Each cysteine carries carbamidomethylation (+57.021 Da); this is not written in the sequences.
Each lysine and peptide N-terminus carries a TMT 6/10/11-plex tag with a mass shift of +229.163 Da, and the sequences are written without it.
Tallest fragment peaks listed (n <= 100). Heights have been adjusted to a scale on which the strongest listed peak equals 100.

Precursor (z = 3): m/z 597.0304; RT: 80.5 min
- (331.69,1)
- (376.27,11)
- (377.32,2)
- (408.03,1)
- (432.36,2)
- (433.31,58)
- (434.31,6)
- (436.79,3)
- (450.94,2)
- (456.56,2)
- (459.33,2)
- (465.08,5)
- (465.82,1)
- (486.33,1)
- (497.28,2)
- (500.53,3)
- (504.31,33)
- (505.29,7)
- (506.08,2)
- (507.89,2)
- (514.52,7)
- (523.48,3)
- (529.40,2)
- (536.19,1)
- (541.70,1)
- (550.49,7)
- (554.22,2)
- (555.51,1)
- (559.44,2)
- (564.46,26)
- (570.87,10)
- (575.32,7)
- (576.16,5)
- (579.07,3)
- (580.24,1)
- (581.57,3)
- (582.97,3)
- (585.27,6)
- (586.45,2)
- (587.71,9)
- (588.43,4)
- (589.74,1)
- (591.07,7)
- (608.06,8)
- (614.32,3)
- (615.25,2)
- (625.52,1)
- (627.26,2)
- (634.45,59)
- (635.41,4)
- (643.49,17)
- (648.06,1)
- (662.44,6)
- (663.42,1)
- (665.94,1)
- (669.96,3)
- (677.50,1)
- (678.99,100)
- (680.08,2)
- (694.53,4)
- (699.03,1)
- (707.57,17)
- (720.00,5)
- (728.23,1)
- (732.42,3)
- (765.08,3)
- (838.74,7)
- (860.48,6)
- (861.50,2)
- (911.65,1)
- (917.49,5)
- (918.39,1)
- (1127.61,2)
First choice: EIIFQGPISAAGK
Certainty: 99%
Calculated monoisotopic mass: 1788.0551 Da
Source protein: Synemin (SYNM, O15061)
Organism: Homo sapiens
Neutral mass: 1788.069 Da
Residues whose order the peaks leave open: E1-I3
Annotation: 678.99 is b11++, 634.45 is b10-H2O++, 433.31 is y2, 504.31 is y3, 564.46 is b8++, 643.49 is b10++, 707.57 is b12++, 376.27 is y1, 608.06 is b9++, 505.29 is y3 iso1, 575.32 is y4, 860.48 is b5, 585.27 is b3, 434.31 is y2 iso1, 662.44 is y5, 917.49 is b6, 436.79 is y7++, 732.42 is b4, 507.89 is b7++, 1127.61 is b8, 861.50 is b5 iso1, 586.45 is b3 iso1, 377.32 is y1 iso1, 663.42 is y5 iso1, 918.39 is b6 iso1

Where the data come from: Origin (species): Homo sapiens. The sample: material: formalin-fixed paraffin-embedded tumour tissue; clinical group: soft tissue sarcoma; mixed: 10 sarcoma patient samples plus pooled reference; fraction: high-pH fraction 04. Protease: trypsin. Instrument used: Orbitrap Fusion Lumos. Fragmentation used: CID. Fragment m/z values are accurate only to about 0.5.